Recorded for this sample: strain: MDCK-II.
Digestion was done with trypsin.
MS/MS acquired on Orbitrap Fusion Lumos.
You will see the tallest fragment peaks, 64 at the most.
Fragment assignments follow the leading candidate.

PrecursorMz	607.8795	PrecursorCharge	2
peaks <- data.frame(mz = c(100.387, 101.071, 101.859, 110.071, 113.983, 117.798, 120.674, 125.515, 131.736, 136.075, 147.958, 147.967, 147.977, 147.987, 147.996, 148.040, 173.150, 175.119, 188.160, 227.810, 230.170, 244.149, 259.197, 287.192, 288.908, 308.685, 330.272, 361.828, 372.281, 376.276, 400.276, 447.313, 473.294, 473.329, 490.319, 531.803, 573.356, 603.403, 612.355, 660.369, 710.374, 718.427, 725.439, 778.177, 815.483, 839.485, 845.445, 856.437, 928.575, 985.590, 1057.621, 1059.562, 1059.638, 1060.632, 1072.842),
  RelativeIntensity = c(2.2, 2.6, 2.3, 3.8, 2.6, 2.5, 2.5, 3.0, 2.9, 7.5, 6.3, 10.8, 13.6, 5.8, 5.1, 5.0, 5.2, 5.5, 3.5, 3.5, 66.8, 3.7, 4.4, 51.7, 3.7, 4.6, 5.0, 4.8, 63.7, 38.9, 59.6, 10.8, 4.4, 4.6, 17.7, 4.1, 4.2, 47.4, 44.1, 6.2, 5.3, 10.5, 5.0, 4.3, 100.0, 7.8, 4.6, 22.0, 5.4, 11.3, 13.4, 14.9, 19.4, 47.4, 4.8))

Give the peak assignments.
ion	m/z
y1 +K[TMT6plex]	376.276
y2 +N	490.319
y3 +L	603.403
y4 +D	718.427
y5 +P	815.483
y6 +I	928.575
b1 +[TMT6plex]-G	287.192
b2 +I	400.276
b4 +PD	612.355
b5 +L	725.439
b6 +N	839.485
y2-NH3	473.294
a1	259.197
a2	372.281
intact tag	230.170

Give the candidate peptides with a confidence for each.
[TMT6plex]-GIPDLNK[TMT6plex] (firm, 99%)

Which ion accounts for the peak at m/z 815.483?
Peak m/z 815.483 -> y5: the last 5 residues (PDLNK), charge 1+.

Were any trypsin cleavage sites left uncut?
It has none.